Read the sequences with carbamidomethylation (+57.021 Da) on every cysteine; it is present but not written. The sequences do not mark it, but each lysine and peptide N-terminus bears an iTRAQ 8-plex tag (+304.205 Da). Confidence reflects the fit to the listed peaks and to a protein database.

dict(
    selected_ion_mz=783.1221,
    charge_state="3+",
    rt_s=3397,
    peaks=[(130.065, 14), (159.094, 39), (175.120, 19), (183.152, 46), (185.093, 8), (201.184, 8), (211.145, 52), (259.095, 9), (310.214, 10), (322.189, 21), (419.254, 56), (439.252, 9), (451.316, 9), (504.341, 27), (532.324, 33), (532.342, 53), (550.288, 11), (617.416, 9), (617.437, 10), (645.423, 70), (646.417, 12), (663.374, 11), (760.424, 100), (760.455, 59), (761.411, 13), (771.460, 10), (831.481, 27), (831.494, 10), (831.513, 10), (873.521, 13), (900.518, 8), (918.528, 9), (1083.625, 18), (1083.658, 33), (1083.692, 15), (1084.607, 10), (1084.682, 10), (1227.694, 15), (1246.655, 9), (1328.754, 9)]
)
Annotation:
immonium W	159.094
y1	175.120
int SP	185.093
int PL	211.145
int PLV	310.214
y2	322.189
b1	419.254
int PLVE	439.252
a2	504.341
b2	532.342
y4	550.288
a3	617.437
b3	645.423
y5	663.374
y6	760.424
b4	831.494
y7	873.521
b5-18	900.518
b5	918.528
y9	1083.658
y11	1227.694
b9-18	1246.655
y12	1328.754
Proposed peptide: NLLWSTTGSPLIPLVEFR
Probability correct: 0.99
Elemental formula: C103[13C]7H175N26[15N]O29; Stretches of unproven order: G8-S9, P10-L11, V15-E16

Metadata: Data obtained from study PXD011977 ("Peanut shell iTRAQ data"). Sample origin: Arachis hypogaea. The digest was prepared with trypsin. Tandem mass spectra were obtained on TripleTOF 5600.